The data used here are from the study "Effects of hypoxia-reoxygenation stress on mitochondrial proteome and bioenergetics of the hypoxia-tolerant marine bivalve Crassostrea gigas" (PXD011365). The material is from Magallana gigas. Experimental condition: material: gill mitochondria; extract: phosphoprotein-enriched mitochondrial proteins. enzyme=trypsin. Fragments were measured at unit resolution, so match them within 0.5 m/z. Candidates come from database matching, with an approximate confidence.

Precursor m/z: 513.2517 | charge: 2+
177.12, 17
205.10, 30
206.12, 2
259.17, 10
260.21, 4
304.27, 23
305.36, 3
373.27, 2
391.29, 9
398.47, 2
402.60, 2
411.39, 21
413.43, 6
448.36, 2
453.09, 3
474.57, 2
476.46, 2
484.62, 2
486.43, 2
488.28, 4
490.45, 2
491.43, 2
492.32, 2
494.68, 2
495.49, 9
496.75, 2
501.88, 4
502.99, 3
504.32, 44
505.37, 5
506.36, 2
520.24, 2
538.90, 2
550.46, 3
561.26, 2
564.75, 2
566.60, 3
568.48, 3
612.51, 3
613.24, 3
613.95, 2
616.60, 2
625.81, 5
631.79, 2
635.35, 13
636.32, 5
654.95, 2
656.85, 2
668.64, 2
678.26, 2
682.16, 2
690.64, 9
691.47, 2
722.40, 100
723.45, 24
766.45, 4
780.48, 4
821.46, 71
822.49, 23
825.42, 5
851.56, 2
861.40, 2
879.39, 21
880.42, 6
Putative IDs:
  GFVSDEMIK	confident
Molecular formula: C45H72N10O15S | Precursor error: -1.1 ppm | Bonds covered: 4 of 8 | Observed mass: 1024.489 Da | Order not shown by the fragments: G1-F2, S4-M7
Assigned peaks: 177.12 (a2), 205.10 (b2), 260.21 (y2), 304.27 (b3), 391.29 (y3 or b4), 411.39 (y7++), 488.28 (b5-H2O), 504.32 (p-H2O++), 635.35 (y5 or b6), 722.40 (y6), 723.45 (y6 isotope), 766.45 (b7), 821.46 (y7), 822.49 (y7 isotope), 879.39 (b8), 880.42 (b8 isotope)